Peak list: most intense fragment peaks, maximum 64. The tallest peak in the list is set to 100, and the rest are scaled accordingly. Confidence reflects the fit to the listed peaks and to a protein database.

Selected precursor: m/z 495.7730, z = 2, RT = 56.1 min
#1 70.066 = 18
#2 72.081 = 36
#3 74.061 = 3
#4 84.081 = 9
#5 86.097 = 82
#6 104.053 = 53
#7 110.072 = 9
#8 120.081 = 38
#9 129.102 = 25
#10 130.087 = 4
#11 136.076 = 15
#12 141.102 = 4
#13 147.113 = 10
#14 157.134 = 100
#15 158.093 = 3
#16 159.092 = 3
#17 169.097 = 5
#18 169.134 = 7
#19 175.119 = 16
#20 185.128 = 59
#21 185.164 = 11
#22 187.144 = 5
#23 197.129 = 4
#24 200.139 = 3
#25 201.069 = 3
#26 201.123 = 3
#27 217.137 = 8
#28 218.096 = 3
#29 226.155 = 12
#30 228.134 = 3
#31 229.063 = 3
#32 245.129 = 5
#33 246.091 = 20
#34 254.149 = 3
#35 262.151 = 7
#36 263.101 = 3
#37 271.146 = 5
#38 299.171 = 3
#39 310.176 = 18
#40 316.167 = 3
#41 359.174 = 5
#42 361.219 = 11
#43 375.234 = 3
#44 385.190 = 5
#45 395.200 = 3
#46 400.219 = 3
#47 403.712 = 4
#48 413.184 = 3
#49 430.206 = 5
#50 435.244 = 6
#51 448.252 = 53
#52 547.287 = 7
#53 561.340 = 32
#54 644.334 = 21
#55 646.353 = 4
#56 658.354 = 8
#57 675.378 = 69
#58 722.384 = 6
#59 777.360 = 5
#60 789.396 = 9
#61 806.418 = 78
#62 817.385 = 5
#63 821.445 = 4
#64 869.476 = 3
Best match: ALMNLSVSR [99%]
Mods: none; Theoretical neutral mass: 989.5328 Da; Mass error: -1.4 ppm; Intensity explained: 69%; Bonds covered: 7 of 8; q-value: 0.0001; Protein: 6,7-dimethyl-8-ribityllumazine synthase (ribH, A0ABX6EMP5); Location: 105-113
Peak identities: {"72.08": "Imm-V", "86.10": "Imm-L/I", "104.05": "Imm-M", "157.13": "a2", "158.09": "y1-NH3", "175.12": "y1", "185.13": "b2", "200.14": "internal NL-CO", "201.12": "internal LS", "218.10": "internal MN-CO", "228.13": "internal NL", "246.09": "internal MN", "262.15": "y2", "316.17": "b3", "359.17": "internal LMN", "361.22": "y3", "395.20": "y7-NH3(2+)", "403.71": "y7(2+)", "413.18": "b4-NH3", "448.25": "y4", "561.34": "y5", "658.35": "y6-NH3", "675.38": "y6", "789.40": "y7-NH3", "806.42": "y7"}

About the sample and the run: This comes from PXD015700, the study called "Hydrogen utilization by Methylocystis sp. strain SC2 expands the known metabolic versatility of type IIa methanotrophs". The sample was taken from Methylocystis hydrogenophila. Sample details: strain: SC2; material: cells. Enzyme used for proteolysis: trypsin. Measurements were performed with Q Exactive as the instrument.